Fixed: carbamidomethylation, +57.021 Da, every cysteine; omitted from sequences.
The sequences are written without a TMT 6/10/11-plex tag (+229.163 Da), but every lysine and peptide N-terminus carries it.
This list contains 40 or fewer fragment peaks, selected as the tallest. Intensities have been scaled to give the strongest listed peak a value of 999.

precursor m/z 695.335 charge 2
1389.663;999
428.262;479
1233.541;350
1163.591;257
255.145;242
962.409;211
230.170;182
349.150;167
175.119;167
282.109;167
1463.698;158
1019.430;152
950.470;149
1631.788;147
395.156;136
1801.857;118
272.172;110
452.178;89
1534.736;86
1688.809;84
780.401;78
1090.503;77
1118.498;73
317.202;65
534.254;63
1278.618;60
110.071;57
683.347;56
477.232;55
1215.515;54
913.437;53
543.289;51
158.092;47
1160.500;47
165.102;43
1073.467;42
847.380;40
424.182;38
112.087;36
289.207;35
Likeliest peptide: SCGPSEDGVPR
Confidence: confident, 99%
Modifications: only the fixed ones | Formula: C53[13C]4H93N16[15N]O21S | Calculated monoisotopic mass: 1388.6557 Da | Explained intensity: 58% | Bonds covered: 8 of 10 | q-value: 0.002 | Source protein: Inositol 1,4,5-triphosphate receptor associated 1 (IRAG1, Q9Y6F6) | Position in protein: 660-670 | Observed mass: 1388.655 Da
Ions assigned:
175.119 → y1
272.172 → y2
428.262 → y4
543.289 → y5
913.437 → y9
1073.467 → y10
317.202 → b1
477.232 → b2
534.254 → b3
847.380 → b6
962.409 → b7
1019.430 → b8
1118.498 → b9
158.092 → y1-NH3
255.145 → y2-NH3
289.207 → a1
1090.503 → a9
1389.663 → parent
112.087 → imm(R-NH3)
230.170 → tag ion

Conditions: Material from Homo sapiens was analysed. Experimental condition: material: esophageal biopsy; multiplexed: Barrett's esophagus, paired adjacent normal and non-Barrett's control biopsies. The sample was digested using trypsin. Which instrument? Q Exactive HF-X. Fragment m/z values are singly charged equivalents where a charge could be assigned, and as recorded otherwise.